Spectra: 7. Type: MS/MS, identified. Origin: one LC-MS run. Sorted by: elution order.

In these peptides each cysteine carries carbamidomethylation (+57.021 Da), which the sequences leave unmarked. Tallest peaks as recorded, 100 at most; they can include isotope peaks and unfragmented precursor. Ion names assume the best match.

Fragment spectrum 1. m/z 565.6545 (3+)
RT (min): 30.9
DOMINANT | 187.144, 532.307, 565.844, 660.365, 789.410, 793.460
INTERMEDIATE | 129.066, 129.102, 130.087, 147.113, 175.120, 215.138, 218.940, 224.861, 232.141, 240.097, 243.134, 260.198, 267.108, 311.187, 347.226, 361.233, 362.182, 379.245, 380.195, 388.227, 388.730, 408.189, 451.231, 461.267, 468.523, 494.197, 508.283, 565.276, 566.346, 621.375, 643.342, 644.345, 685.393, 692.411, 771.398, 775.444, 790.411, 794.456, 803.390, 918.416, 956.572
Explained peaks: 129.10 = y_1-H2O, 130.09 = y_1-NH3, 147.11 = y_1, 187.14 = internal TI-CO, 215.14 = internal TI, 243.13 = internal EI, 260.20 = y_2, 267.11 = internal HE, 311.19 = b_5^2, 347.23 = y_3, 361.23 = b_3-H2O, 362.18 = internal IHE-H2O, 379.25 = b_3, 380.20 = internal IHE, 388.23 = b_7-H2O^2, 388.73 = b_7-H2O^2 isotope, 451.23 = internal HEIA, 461.27 = y_4, 508.28 = b_4, 532.31 = y_5, 621.38 = b_5, 643.34 = y_6-NH3, 644.35 = y_6-NH3 isotope, 660.37 = y_6, 692.41 = b_6, 771.40 = y_7-H2O, 775.44 = b_7-H2O, 789.41 = y_7, 790.41 = y_7 isotope, 793.46 = b_7
Hits: {"KIHEIATIEQANSIK": "99%"}
Bond coverage: 12 of 14
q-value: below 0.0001
From protein: Large ribosomal subunit protein bL9 (rplI, A0ABY6IBA9)
Organism: Streptomyces peucetius
Order not fixed by the main ion series: K1-H3

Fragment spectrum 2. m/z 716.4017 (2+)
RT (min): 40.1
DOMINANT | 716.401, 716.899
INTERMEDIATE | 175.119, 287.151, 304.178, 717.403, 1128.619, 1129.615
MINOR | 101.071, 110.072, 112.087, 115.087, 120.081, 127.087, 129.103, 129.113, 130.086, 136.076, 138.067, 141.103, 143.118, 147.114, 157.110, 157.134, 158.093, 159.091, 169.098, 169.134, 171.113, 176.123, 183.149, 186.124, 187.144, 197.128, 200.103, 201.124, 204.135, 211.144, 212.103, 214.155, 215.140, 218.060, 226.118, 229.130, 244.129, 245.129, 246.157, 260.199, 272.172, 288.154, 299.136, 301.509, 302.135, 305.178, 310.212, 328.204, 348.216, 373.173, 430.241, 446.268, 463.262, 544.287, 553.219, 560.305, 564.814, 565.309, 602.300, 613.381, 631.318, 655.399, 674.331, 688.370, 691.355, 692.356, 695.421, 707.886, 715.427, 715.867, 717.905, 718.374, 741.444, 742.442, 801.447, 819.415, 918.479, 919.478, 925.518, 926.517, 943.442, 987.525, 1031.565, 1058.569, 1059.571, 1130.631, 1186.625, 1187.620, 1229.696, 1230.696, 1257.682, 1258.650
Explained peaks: 101.07 = imm Q, 112.09 = imm R-NH3, 120.08 = imm F, 129.11 = imm R, 157.11 = y_1-H2O, 158.09 = y_1-NH3, 175.12 = y_1, 176.12 = y_1 isotope, 183.15 = internal PL-CO, 211.14 = internal PL, 212.10 = internal PN, 226.12 = internal QP, 229.13 = y_2-NH3, 246.16 = y_2, 287.15 = b_2-NH3, 288.15 = b_2-NH3 isotope, 299.14 = internal PNS, 304.18 = b_2, 305.18 = b_2 isotope, 310.21 = internal PLV, 564.81 = y_10^2, 613.38 = b_5, 674.33 = y_6-NH3, 691.36 = y_6, 692.36 = y_6 isotope, 707.89 = prec-NH3^2, 716.40 = prec^2, 716.90 = prec^2 isotope, 717.40 = prec^2 2nd isotope, 717.91 = prec^2 3rd isotope, 741.44 = b_6, 742.44 = b_6 isotope, 819.42 = y_7, 918.48 = y_8, 919.48 = y_8 isotope, 1031.57 = y_9, 1128.62 = y_10, 1129.62 = y_10 isotope, 1257.68 = b_11
Hits: {"FRPLVQPNSFAR": "99%"}
Bond coverage: 7 of 11
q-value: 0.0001
Order not fixed by the main ion series: F1-R2, P7-F10

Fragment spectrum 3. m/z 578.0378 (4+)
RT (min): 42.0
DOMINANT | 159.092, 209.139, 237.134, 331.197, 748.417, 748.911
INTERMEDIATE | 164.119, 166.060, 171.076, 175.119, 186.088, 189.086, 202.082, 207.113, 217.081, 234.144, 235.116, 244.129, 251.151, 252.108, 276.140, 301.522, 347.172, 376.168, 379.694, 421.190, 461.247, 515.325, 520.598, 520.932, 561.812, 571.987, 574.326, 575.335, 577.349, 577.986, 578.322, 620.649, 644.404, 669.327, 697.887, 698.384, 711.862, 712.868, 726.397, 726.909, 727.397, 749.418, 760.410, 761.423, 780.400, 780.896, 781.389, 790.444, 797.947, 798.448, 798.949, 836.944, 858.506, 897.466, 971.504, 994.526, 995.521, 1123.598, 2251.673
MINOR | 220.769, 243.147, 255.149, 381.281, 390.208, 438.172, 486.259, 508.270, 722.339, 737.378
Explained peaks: 159.09 = imm W, 175.12 = y_1, 189.09 = a_2, 217.08 = b_2, 390.21 = y_3, 421.19 = internal SFW, 438.17 = internal HNAD, 461.25 = y_4, 508.27 = internal HWIA, 520.60 = y_13^3, 520.93 = y_13^3 isotope, 561.81 = y_9^2, 574.33 = y_5, 575.34 = y_5 isotope, 711.86 = y_12^2, 760.41 = y_6, 780.40 = y_13^2, 780.90 = y_13^2 isotope, 836.94 = y_14^2, 897.47 = y_7, 994.53 = y_8, 995.52 = y_8 isotope
Hits: {"TDSFWLHNADKPHWIASQR": "99%"}
Bond coverage: 12 of 18
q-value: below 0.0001
From protein: Immune inhibitor A (OGH68_13245, A0ABY6I6I0)
Organism: Streptomyces peucetius
Order not fixed by the main ion series: T1-D2, S3-W5, N8-D10, S17-Q18

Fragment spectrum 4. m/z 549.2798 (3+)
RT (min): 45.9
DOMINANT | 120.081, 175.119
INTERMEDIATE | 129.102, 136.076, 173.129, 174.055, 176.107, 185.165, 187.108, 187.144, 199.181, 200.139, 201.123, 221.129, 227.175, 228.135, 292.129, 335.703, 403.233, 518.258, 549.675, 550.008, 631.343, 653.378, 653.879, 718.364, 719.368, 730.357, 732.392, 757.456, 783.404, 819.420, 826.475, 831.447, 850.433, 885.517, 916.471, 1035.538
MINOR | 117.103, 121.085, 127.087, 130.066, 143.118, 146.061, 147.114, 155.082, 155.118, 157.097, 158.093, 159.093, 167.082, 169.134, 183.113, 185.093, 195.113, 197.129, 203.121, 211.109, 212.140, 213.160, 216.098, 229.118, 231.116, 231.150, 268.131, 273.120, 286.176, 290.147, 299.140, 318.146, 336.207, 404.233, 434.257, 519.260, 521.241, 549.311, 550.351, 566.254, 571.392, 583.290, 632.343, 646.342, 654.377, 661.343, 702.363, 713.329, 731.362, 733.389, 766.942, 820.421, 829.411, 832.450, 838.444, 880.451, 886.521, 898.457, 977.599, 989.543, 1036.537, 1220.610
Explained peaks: 120.08 = imm F, 121.09 = imm F isotope, 136.08 = imm Y, 158.09 = y_1-NH3, 175.12 = y_1, 273.12 = y_2-NH3, 290.15 = y_2, 403.23 = y_3, 404.23 = y_3 isotope, 518.26 = y_4, 519.26 = y_4 isotope, 583.29 = b_4, 631.34 = y_5, 632.34 = y_5 isotope, 702.36 = a_5, 713.33 = b_5-NH3, 730.36 = b_5, 731.36 = b_5 isotope, 732.39 = y_6, 733.39 = y_6 isotope, 819.42 = y_7, 820.42 = y_7 isotope, 898.46 = y_8-H2O, 916.47 = y_8
Hits: {"KYYQFPSTLDIDR": "99%"}
Bond coverage: 9 of 12
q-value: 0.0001
Order not fixed by the main ion series: K1-Q4

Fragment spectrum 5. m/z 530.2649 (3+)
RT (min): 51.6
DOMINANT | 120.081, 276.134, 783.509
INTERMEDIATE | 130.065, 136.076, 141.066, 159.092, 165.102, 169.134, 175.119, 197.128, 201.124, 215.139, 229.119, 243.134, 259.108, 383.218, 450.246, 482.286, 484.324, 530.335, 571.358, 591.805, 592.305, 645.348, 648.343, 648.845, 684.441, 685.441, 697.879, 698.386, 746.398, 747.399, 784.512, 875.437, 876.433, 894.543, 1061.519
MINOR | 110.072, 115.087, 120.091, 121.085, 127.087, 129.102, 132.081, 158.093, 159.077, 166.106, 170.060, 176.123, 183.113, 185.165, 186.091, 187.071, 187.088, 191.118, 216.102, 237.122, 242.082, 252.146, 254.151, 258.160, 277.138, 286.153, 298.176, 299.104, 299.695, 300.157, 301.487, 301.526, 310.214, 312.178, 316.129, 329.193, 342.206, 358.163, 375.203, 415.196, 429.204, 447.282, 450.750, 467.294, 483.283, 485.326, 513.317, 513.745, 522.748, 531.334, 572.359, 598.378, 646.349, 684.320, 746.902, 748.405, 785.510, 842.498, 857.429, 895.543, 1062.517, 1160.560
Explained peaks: 110.07 = imm H, 136.08 = imm Y, 158.09 = y_1-NH3, 159.08 = a_2, 159.09 = imm W, 175.12 = y_1, 176.12 = y_1 isotope, 187.07 = b_2, 300.16 = b_3, 312.18 = y_2, 342.21 = internal LEV, 358.16 = internal DLE, 383.22 = y_3, 415.20 = internal EVW, 429.20 = b_4, 482.29 = y_4, 522.75 = y_8-NH3^2, 645.35 = y_5, 646.35 = y_5 isotope, 746.40 = y_6, 747.40 = y_6 isotope, 748.41 = y_6 2nd isotope, 857.43 = y_7-H2O, 875.44 = y_7, 876.43 = y_7 isotope, 1061.52 = y_8, 1062.52 = y_8 isotope
Hits: {"ADLEVWETYVAHR": "99%"}
Bond coverage: 11 of 12
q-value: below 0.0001
Order not fixed by the main ion series: A1-D2

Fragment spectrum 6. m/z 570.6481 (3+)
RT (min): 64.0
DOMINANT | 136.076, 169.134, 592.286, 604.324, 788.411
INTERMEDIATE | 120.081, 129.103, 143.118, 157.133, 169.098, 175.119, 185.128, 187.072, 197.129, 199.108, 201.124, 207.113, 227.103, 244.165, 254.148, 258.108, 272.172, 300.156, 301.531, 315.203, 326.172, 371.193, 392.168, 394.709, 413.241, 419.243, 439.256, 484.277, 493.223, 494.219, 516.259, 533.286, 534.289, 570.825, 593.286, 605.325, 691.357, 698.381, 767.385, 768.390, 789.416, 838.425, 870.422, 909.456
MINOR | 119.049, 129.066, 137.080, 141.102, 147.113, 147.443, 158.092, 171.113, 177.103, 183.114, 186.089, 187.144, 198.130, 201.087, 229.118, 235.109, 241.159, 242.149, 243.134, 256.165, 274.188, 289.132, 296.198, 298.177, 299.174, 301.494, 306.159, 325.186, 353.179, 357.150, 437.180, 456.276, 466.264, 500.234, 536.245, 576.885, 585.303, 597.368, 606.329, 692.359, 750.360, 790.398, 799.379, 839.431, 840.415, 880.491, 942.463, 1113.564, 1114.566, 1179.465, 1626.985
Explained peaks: 157.13 = a_2, 158.09 = y_1-NH3, 175.12 = y_1, 185.13 = b_2, 256.17 = b_3, 296.20 = internal VPV, 300.16 = internal LAD, 326.17 = internal PEV, 353.18 = b_4-H2O, 371.19 = b_4, 392.17 = y_3, 394.71 = y_7^2, 413.24 = internal LADL, 439.26 = internal DLLP, 466.26 = b_5-H2O, 484.28 = b_5, 493.22 = y_4, 592.29 = y_5, 593.29 = y_5 isotope, 597.37 = b_6, 691.36 = y_6, 692.36 = y_6 isotope, 788.41 = y_7, 789.42 = y_7 isotope, 1113.56 = y_10, 1114.57 = y_10 isotope
Hits: {"ALADLLPEVPVVTGCR": "99%"}
Bond coverage: 11 of 15
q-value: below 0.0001
Order not fixed by the main ion series: A1-L2, P7-V9, G14-C15

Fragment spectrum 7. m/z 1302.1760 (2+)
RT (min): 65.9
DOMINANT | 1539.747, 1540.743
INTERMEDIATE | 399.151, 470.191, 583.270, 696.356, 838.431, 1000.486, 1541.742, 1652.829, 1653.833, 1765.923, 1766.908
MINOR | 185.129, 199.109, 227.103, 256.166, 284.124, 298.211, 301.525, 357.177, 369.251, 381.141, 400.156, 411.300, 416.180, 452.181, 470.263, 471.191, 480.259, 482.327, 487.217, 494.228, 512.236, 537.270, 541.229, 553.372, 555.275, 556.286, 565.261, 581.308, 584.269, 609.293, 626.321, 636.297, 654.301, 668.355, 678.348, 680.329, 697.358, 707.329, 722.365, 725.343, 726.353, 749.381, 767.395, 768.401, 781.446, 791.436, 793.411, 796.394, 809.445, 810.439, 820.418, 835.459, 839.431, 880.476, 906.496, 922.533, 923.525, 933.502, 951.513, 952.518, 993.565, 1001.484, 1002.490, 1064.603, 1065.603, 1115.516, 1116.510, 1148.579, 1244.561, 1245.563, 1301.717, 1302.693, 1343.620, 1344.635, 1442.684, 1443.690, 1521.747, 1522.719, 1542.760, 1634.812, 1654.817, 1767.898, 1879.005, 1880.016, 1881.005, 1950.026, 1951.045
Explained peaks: 185.13 = b_2, 199.11 = internal PE-CO, 227.10 = internal PE, 256.17 = b_3, 284.12 = internal PEG, 298.21 = internal ALL, 357.18 = internal GDAL, 399.15 = internal PEGD, 400.16 = internal PEGD isotope, 411.30 = internal ALLL, 470.19 = internal PEGDA, 471.19 = internal PEGDA isotope, 480.26 = y_4, 581.31 = y_5, 583.27 = internal PEGDAL, 584.27 = internal PEGDAL isotope, 636.30 = b_7-H2O, 654.30 = b_7, 707.33 = b_8-H2O, 725.34 = b_8, 726.35 = b_8 isotope, 796.39 = y_7, 810.44 = a_9, 820.42 = b_9-H2O, 838.43 = b_9, 839.43 = b_9 isotope, 923.53 = a_10, 933.50 = b_10-H2O, 951.51 = b_10, 952.52 = b_10 isotope, 1000.49 = y_9, 1001.48 = y_9 isotope, 1002.49 = y_9 2nd isotope, 1064.60 = b_11, 1065.60 = b_11 isotope, 1115.52 = y_10, 1116.51 = y_10 isotope, 1244.56 = y_11, 1245.56 = y_11 isotope, 1343.62 = y_12, 1344.64 = y_12 isotope, 1442.68 = y_13, 1443.69 = y_13 isotope, 1521.75 = y_14-H2O, 1522.72 = y_14-NH3, 1539.75 = y_14, 1540.74 = y_14 isotope, 1541.74 = y_14 2nd isotope, 1634.81 = y_15-H2O, 1652.83 = y_15, 1653.83 = y_15 isotope, 1765.92 = y_16, 1879.01 = y_17, 1880.02 = y_17 isotope, 1881.01 = y_17 2nd isotope, 1950.03 = y_18, 1951.05 = y_18 isotope
Hits: {"LAAPEGDALLLPVVEDGFQSTYAAR": "99%"}
Bond coverage: 15 of 24
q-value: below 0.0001
Order not fixed by the main ion series: L1-A2, P4-D7, G17-F18, Q19-S20, Y22-R25

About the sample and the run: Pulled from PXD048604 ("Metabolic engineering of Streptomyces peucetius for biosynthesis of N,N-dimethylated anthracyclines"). The sample derives from Streptomyces peucetius subsp. caesius. The enzyme used for digestion was trypsin. Acquisition details: instrument Q Exactive HF, fragmentation HCD.